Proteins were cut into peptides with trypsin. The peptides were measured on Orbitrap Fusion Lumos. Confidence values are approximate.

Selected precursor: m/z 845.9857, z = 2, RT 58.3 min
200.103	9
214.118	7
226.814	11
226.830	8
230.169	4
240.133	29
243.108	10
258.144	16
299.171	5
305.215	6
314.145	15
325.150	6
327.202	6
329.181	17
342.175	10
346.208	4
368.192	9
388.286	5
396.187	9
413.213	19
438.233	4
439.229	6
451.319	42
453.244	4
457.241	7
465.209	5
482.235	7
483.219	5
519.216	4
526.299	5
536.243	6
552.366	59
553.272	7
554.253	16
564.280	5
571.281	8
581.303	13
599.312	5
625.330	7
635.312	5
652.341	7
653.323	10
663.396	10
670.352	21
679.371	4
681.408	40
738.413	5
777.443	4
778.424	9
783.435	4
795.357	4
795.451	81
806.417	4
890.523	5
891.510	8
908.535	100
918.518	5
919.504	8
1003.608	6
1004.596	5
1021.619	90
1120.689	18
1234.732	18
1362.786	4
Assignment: ASVAQNVILNETK[TMTpro], confident, 99%
PTMs: a TMTpro tag on K13 | Mass error: -1.0 ppm | Intensity explained: 82% | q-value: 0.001 | Observed mass: 1689.957 Da | Order taken from the database: A1-V3
Labelled peaks: y5 at 908.535; y6 at 1021.619; y4 at 795.451; y2 at 552.366; y1 at 451.319; y3 at 681.408; b3-H2O at 240.133; b7 at 670.352; int. VAQN at 413.213; y8 at 1234.732; y7 at 1120.689; b4 at 329.181; b3 at 258.144; b6-NH3 at 554.253; int. AQN at 314.145; int. QNV at 342.175; int. QN at 243.108; y3-H2O at 663.396; b7-NH3 at 653.323; y4-NH3 at 778.424; int. AQ at 200.103; b6 at 571.281; y5-NH3 at 891.510; b7-H2O at 652.341; int. NV at 214.118; b6-H2O at 553.272; b5 at 457.241; whole tag at 305.215; int. NVI at 327.202; b5-H2O at 439.229; y6-H2O at 1003.608; int. VAQ at 299.171; y5-H2O at 890.523; y6-NH3 at 1004.596; y9 at 1362.786; b8 at 783.435; y4-H2O at 777.443